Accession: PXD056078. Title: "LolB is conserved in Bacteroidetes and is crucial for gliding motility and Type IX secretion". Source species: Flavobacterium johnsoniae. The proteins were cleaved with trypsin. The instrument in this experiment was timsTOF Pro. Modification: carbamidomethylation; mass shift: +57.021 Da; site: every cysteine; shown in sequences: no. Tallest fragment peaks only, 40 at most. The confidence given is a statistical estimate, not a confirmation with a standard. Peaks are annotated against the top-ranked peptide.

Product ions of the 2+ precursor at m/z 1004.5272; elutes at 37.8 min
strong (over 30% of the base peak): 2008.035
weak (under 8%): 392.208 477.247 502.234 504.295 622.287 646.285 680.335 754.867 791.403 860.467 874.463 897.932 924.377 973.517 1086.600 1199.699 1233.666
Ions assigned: 874.463 y8 | 973.517 y9 | 1086.600 y10 | 1199.699 y11 | 646.285 b5 | 1233.666 b10 | 2008.035 prec
Sequences that fit:
  MKEEQYLLVVNASNIEK (confidence 0.90)
Modifications: none | Molecular formula: C88H146N22O29S | Calculated mass: 2007.0347 Da | Intensity explained: 88% | Bond coverage: 6 of 16 | Protein's organism: Flavobacterium johnsoniae | Measured neutral mass: 2007.040 Da | Stretches of unproven order: M1-Q5, N11-K17